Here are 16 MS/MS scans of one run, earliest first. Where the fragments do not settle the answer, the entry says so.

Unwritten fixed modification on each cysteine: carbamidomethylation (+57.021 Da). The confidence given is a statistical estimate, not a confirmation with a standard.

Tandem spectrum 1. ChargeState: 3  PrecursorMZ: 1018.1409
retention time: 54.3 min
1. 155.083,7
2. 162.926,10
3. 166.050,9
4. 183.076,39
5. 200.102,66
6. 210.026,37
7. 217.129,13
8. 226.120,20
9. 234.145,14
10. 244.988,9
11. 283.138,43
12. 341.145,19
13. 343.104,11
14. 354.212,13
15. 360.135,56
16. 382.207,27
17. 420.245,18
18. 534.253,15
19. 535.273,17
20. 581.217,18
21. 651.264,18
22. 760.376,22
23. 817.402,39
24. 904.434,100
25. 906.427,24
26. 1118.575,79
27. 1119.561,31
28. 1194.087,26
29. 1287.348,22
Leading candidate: AQCPQGVVPACHNAEDTVTISGPQDSVSK (probable)
Ions assigned: 234.145 [y2] | 420.245 [y4] | 535.273 [y5] | 760.376 [y7] | 817.402 [y8] | 904.434 [y9] | 1118.575 [y11] | 200.102 [b2] | 360.135 [b3] | 183.076 [b2-NH3] | 343.104 [b3-NH3] | 155.083 [int. GP] | 226.120 [int. PQ] | 283.138 [int. PQG] | 341.145 [int. PQD] | 382.207 [int. PQGV] | 651.264 [int. PACHNA]

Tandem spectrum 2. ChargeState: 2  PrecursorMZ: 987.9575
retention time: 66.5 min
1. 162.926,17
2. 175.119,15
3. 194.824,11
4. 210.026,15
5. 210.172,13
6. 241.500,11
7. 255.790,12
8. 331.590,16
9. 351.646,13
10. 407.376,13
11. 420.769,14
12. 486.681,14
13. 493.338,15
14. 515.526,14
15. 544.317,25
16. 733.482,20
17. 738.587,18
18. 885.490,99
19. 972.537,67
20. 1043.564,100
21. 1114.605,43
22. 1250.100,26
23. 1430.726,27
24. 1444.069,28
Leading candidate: ATEDEGEEAASPMLQIQR (probable)
Ions assigned: 175.119 [y1] | 544.317 [y4] | 885.490 [y7] | 972.537 [y8] | 1043.564 [y9] | 1114.605 [y10]

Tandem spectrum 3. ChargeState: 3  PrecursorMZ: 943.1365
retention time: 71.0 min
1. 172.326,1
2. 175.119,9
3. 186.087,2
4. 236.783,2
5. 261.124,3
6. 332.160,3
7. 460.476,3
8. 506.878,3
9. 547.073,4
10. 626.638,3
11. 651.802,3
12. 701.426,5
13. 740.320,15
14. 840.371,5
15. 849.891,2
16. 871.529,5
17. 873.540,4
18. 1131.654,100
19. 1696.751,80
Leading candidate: KGYFEDRRPSANCDPYAVTQALIR (uncertain)
Ions assigned: 175.119 [y1] | 701.426 [y6] | 871.529 [y8] | 1131.654 [y10] | 740.320 [b6] | 1696.751 [b14] | 332.160 [b3-NH3] | 840.371 [b14-NH3++] | 186.087 [int. AN] | 261.124 [int. PY]

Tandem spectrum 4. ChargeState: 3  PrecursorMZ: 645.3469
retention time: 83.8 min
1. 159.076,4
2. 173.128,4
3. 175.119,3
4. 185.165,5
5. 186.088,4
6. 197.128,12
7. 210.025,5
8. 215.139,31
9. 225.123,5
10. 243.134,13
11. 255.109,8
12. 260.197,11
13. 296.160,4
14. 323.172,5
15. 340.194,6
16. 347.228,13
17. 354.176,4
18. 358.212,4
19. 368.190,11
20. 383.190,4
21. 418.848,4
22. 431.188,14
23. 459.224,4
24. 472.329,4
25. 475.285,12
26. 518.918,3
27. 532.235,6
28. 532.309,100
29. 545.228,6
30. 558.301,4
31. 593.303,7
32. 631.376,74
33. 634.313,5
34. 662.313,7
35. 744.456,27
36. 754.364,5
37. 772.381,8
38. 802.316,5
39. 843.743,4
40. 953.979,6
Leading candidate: ELASQKDVDGFLVGGASLK (probable)
Ions assigned: 260.197 [y2] | 347.228 [y3] | 475.285 [y5] | 532.309 [y6] | 631.376 [y7] | 744.456 [y8] | 243.134 [b2] | 772.381 [b7] | 225.123 [b2-H2O] | 296.160 [b3-H2O] | 383.190 [b4-H2O] | 754.364 [b7-H2O] | 215.139 [a2] | 159.076 [int. AS] | 186.088 [int. GGA]

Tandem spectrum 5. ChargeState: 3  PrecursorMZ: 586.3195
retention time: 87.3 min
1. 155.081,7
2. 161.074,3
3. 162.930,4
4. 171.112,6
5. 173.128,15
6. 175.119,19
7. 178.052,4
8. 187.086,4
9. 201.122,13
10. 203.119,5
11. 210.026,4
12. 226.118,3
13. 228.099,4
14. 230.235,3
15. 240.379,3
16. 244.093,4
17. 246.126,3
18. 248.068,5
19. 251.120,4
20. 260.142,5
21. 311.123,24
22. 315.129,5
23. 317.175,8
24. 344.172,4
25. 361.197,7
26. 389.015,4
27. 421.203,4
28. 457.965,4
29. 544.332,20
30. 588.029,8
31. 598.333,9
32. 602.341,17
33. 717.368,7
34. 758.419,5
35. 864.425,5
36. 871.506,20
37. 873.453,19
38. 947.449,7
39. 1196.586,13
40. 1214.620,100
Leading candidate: LGIMKPGLTEDQLWR (secure)
Ions assigned: 175.119 [y1] | 361.197 [y2] | 602.341 [y4] | 717.368 [y5] | 947.449 [y7] | 1214.620 [y10] | 171.112 [b2] | 344.172 [y2-NH3] | 155.081 [int. PG] | 244.093 [int. DQ] | 260.142 [int. MK]

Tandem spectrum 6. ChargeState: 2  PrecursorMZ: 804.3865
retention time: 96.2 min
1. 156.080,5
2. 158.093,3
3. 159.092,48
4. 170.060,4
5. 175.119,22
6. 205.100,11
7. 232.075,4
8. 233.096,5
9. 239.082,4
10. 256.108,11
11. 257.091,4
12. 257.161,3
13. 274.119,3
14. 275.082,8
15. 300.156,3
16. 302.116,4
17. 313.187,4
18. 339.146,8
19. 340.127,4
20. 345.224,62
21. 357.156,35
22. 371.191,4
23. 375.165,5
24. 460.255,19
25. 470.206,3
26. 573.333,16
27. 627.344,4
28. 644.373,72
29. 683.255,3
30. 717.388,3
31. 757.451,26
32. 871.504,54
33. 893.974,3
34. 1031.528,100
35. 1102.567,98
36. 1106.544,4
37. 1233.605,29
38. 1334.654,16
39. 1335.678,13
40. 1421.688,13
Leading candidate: WSTMACNIALDAVR (secure)
Ions assigned: 175.119 [y1] | 345.224 [y3] | 460.255 [y4] | 573.333 [y5] | 644.373 [y6] | 757.451 [y7] | 871.504 [y8] | 1031.528 [y9] | 1102.567 [y10] | 1233.605 [y11] | 1334.654 [y12] | 1421.688 [y13] | 274.119 [b2] | 375.165 [b3] | 158.093 [y1-NH3] | 257.161 [y2-NH3] | 627.344 [y6-NH3] | 256.108 [b2-H2O] | 357.156 [b3-H2O] | 205.100 [int. TM-CO] | 232.075 [int. AC] | 233.096 [int. TM] | 275.082 [int. CN] | 300.156 [int. ALD] | 371.191 [int. ALDA] | 159.092 [imm W]

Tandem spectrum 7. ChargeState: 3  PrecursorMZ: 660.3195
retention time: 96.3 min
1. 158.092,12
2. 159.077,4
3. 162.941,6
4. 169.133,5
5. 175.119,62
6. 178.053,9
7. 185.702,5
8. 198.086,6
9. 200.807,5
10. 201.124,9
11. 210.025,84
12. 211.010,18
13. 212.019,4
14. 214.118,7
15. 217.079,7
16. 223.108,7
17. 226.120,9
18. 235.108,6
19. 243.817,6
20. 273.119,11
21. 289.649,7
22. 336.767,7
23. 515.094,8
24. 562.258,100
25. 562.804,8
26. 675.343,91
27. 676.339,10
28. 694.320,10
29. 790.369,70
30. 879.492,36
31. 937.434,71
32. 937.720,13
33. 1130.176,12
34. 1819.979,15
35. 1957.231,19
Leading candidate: GTGGVDTAAVGGVFDISNADR (probable)
Ions assigned: 175.119 [y1] | 562.258 [y5] | 675.343 [y6] | 790.369 [y7] | 937.434 [y8] | 159.077 [b2] | 273.119 [b4] | 158.092 [y1-NH3] | 198.086 [b3-H2O] | 201.124 [int. IS] | 214.118 [int. GGV]

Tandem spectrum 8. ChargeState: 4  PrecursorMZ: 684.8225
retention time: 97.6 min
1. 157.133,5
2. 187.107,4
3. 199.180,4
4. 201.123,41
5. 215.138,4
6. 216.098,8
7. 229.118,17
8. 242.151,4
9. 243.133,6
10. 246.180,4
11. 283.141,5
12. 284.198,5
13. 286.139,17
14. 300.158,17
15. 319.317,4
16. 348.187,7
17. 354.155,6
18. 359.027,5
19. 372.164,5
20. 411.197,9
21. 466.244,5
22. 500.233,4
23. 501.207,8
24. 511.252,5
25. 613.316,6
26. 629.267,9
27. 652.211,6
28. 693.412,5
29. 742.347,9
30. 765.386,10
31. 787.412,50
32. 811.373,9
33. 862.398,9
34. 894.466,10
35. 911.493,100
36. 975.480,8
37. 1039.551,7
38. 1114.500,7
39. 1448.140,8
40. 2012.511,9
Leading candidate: AYHEQLSVADITNACFEPANQMVK (probable)
Ions assigned: 246.180 [y2] | 787.412 [y7] | 372.164 [b3] | 501.207 [b4] | 629.267 [b5] | 742.347 [b6] | 1114.500 [b10] | 354.155 [b3-H2O] | 811.373 [b7-H2O] | 283.141 [int. PAN] | 286.139 [int. VAD] | 411.197 [int. PANQ]

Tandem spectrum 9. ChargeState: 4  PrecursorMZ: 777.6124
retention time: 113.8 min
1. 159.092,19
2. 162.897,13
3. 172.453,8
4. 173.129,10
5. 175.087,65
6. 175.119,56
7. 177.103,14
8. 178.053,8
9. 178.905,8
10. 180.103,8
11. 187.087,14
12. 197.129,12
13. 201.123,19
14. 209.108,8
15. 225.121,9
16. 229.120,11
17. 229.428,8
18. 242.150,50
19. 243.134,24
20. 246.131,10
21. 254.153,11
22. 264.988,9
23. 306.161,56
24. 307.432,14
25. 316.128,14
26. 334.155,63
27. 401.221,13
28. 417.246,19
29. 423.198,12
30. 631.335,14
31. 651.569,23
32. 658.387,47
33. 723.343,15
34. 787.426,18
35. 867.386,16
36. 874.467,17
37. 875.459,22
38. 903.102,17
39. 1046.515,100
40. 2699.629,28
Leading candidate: FWEVISDEHGIDPTGSYQGDSELQLER (probable)
Ions assigned: 175.119 [y1] | 417.246 [y3] | 658.387 [y5] | 787.426 [y6] | 874.467 [y7] | 1046.515 [y9] | 334.155 [b2] | 306.161 [a2] | 173.129 [int. IS-CO] | 201.123 [int. IS] | 229.120 [int. EV] | 242.150 [int. LQ] | 243.134 [int. EL] | 316.128 [int. WE] | 423.198 [int. HGID] | 159.092 [imm W]

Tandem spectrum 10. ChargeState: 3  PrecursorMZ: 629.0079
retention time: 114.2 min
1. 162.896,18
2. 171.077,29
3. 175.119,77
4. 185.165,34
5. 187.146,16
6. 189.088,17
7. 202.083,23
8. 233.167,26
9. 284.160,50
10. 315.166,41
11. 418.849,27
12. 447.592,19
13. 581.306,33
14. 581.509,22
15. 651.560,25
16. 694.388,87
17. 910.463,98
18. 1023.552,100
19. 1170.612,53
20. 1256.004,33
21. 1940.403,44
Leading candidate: STLVNSLFLTDLYKDR (probable)
Ions assigned: 175.119 [y1] | 581.306 [y4] | 694.388 [y5] | 910.463 [y7] | 1023.552 [y8] | 1170.612 [y9] | 189.088 [b2] | 171.077 [b2-H2O] | 284.160 [b3-H2O] | 202.083 [int. NS] | 315.166 [int. NSL]

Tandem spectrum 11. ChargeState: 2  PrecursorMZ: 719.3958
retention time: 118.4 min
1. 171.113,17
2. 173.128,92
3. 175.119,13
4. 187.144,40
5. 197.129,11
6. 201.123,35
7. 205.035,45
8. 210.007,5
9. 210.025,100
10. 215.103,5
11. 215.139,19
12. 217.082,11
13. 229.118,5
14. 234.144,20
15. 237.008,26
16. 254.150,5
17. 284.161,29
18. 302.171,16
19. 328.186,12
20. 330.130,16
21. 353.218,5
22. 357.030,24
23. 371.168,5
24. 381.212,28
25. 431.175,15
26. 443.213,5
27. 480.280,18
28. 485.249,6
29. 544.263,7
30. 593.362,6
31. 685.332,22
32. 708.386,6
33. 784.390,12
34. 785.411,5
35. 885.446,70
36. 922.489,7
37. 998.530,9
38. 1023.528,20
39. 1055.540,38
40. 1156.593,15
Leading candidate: SITLTDVDIVFSK (secure)
Ions assigned: 234.144 [y2] | 381.212 [y3] | 480.280 [y4] | 593.362 [y5] | 708.386 [y6] | 922.489 [y8] | 1023.528 [y9] | 201.123 [b2] | 302.171 [b3] | 284.161 [b3-H2O] | 173.128 [a2] | 328.186 [int. VDI] | 330.130 [int. DVD] | 431.175 [int. TDVD] | 443.213 [int. DVDI]

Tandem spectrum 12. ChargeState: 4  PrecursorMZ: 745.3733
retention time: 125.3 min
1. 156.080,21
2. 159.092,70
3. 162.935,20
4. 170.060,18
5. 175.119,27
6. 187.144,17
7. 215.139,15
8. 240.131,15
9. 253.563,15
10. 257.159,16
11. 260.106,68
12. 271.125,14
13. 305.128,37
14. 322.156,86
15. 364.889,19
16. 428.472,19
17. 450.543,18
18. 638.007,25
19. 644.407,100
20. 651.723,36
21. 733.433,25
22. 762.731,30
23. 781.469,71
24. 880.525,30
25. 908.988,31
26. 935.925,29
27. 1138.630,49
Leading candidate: WYMQFDDDEKQKLIEEVHAVVTVR (uncertain)
Ions assigned: 175.119 [y1] | 644.407 [y6] | 781.469 [y7] | 880.525 [y8] | 1138.630 [y10] | 257.159 [y2-NH3] | 322.156 [a2] | 260.106 [int. MQ] | 159.092 [imm W]

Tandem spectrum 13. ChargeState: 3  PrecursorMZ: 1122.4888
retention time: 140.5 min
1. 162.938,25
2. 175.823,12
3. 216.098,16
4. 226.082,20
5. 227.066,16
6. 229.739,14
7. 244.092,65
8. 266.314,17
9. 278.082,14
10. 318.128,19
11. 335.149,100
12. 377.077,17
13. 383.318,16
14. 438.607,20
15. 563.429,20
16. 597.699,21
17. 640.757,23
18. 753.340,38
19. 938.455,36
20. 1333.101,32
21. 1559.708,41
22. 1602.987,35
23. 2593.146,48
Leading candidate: NENSSENYTTDFIYQLYSEEGKGVFDCR (uncertain)
Ions assigned: 335.149 [y2] | 753.340 [y6] | 938.455 [y8] | 1559.708 [y13] | 244.092 [b2] | 318.128 [y2-NH3] | 226.082 [b2-H2O] | 227.066 [b2-NH3] | 216.098 [a2]

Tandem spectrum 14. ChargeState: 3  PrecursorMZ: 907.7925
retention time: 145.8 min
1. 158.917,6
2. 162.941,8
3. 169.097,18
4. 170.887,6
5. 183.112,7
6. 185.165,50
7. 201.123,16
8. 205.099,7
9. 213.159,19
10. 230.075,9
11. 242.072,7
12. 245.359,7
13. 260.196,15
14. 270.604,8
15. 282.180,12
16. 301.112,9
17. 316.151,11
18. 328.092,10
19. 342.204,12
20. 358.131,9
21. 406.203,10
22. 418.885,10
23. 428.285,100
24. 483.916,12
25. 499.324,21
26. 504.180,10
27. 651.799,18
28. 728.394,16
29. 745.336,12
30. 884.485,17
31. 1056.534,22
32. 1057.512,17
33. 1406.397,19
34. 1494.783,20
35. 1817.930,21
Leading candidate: IVEYLQSLSDITAMTGDGVNDAPALK (probable)
Ions assigned: 260.196 [y2] | 428.285 [y4] | 499.324 [y5] | 728.394 [y7] | 884.485 [y9] | 1056.534 [y11] | 213.159 [b2] | 342.204 [b3] | 185.165 [a2] | 169.097 [int. AP] | 183.112 [int. SL-H2O] | 201.123 [int. SL] | 230.075 [int. ND] | 282.180 [int. PAL] | 301.112 [int. NDA] | 316.151 [int. LSD]

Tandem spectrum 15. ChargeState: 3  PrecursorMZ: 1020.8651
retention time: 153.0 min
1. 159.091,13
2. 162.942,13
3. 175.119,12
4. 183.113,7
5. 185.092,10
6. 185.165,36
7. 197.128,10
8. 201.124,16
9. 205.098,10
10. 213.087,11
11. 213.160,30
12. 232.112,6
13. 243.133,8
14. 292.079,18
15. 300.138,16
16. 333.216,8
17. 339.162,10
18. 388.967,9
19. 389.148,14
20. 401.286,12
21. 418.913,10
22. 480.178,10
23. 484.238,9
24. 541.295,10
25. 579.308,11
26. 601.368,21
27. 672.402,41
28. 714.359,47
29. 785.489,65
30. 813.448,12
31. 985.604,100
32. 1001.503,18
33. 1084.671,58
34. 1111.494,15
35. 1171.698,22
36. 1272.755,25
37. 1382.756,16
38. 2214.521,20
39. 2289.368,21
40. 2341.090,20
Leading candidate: VLVDMSKVQDDEVGDGTTSVTVLAAELLR (probable)
Ions assigned: 175.119 [y1] | 401.286 [y3] | 601.368 [y5] | 672.402 [y6] | 785.489 [y7] | 985.604 [y9] | 1084.671 [y10] | 1171.698 [y11] | 1272.755 [y12] | 213.160 [b2] | 185.165 [a2] | 183.113 [int. VT-H2O] | 201.124 [int. VT] | 243.133 [int. EL]

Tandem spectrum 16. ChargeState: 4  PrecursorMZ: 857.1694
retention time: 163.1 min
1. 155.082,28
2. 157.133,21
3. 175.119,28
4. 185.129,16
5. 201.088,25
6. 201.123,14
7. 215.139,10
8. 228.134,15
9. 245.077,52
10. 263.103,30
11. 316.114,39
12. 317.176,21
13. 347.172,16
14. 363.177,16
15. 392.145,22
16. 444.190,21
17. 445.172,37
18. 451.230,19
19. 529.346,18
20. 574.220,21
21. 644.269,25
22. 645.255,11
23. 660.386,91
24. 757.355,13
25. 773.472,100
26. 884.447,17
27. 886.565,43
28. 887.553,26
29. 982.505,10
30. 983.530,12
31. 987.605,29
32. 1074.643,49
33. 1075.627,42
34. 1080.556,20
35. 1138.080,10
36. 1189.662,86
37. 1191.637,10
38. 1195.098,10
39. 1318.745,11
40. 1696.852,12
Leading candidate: QAFDEAIAELDM(+15.99)LHEESYKDSTLIMQLLR (probable)
Ions assigned: 175.119 [y1] | 529.346 [y4] | 660.386 [y5] | 773.472 [y6] | 987.605 [y8] | 1074.643 [y9] | 1189.662 [y10] | 884.447 [y22+++] | 347.172 [b3] | 444.190 [b4-H2O] | 445.172 [b4-NH3] | 574.220 [b5-NH3] | 644.269 [b6-H2O] | 645.255 [b6-NH3] | 757.355 [b7-H2O] | 157.133 [int. AI-CO] | 185.129 [int. AI] | 201.088 [int. EA] | 215.139 [int. TL] | 245.077 [int. DE] | 263.103 [int. FD] | 316.114 [int. DEA] | 392.145 [int. FDE]

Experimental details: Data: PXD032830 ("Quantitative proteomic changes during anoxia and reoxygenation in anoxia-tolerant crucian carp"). Tissue lysis, acetone precipitation, reduction and alkylation, trypsin digestion, ZipTip C18 cleanup; nano-LC on a 50 cm PepMap C18 column with a Q Exactive, data-dependent top-10 HCD, label-free quantification. Conditions of this sample: organism: Carassius carassius. Proteolysis was carried out with trypsin. Spectra from Q Exactive.